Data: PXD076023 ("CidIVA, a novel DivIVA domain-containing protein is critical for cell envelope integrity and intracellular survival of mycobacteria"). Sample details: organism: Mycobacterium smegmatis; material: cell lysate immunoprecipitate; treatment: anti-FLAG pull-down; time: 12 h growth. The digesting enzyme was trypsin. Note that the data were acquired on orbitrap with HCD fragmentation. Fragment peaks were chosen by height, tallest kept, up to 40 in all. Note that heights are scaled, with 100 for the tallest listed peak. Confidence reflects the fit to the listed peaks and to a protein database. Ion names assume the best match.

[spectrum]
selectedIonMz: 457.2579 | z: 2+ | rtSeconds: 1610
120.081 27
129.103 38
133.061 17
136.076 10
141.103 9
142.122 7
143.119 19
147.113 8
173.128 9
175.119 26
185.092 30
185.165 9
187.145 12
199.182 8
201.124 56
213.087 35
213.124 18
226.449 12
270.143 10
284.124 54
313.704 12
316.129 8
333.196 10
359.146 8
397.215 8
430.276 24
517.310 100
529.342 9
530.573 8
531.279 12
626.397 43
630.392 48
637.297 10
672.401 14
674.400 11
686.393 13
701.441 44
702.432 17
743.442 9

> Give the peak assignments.
y1 +R at 175.119; y4 +AAL at 430.276; y5 +S at 517.310; y6 +L at 630.392; b2 +DP at 213.087; b3 +A at 284.124; a2 at 185.092; internal LS-CO at 173.128; internal LS at 201.124

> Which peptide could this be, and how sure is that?
DPALSAALR, 0.99

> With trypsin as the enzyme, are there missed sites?
No site was missed.

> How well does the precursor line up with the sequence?
theoretical_mz=457.2587; error=-1.8 ppm.

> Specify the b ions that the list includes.
b2 and b3.